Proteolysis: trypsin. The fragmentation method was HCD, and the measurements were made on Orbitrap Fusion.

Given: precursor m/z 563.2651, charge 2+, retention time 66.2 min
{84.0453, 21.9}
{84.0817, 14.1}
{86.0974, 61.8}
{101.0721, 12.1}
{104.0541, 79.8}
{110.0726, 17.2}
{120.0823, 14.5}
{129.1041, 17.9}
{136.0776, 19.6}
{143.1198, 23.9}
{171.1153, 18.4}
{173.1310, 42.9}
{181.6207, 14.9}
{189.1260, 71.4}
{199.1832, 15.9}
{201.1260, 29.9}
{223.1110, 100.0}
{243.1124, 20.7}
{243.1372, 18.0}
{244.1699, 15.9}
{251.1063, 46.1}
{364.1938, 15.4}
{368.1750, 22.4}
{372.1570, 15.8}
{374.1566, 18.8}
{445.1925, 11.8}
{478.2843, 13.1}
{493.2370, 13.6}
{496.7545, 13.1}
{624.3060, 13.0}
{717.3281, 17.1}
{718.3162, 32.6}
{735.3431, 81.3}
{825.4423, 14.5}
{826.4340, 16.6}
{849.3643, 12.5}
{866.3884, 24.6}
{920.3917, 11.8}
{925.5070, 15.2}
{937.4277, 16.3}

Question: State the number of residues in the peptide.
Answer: Its length is 10 residues.

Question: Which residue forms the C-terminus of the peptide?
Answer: Alanine, i.e. A.

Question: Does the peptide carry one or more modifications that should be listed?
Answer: No, none.

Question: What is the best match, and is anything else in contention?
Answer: SYLENQMAVA
Estimated confidence: 99%

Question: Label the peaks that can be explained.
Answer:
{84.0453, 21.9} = imm. E-H2O
{84.0817, 14.1} = none
{86.0974, 61.8} = imm. L/I
{101.0721, 12.1} = imm. Q
{104.0541, 79.8} = imm. M
{110.0726, 17.2} = none
{120.0823, 14.5} = none
{129.1041, 17.9} = none
{136.0776, 19.6} = imm. Y
{143.1198, 23.9} = none
{171.1153, 18.4} = y2-H2O+
{173.1310, 42.9} = none
{181.6207, 14.9} = none
{189.1260, 71.4} = y2+
{199.1832, 15.9} = none
{201.1260, 29.9} = none
{223.1110, 100.0} = a2+
{243.1124, 20.7} = internal-NQ
{243.1372, 18.0} = internal-LE
{244.1699, 15.9} = none
{251.1063, 46.1} = b2+
{364.1938, 15.4} = b3+
{368.1750, 22.4} = none
{372.1570, 15.8} = internal-ENQ
{374.1566, 18.8} = internal-NQM
{445.1925, 11.8} = internal-NQMA
{478.2843, 13.1} = none
{493.2370, 13.6} = b4+
{496.7545, 13.1} = none
{624.3060, 13.0} = none
{717.3281, 17.1} = b6-H2O+
{718.3162, 32.6} = b6-NH3+
{735.3431, 81.3} = b6+
{825.4423, 14.5} = none
{826.4340, 16.6} = none
{849.3643, 12.5} = b7-NH3+
{866.3884, 24.6} = b7+
{920.3917, 11.8} = b8-NH3+
{925.5070, 15.2} = none
{937.4277, 16.3} = b8+

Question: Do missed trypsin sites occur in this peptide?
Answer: Missed sites: 0.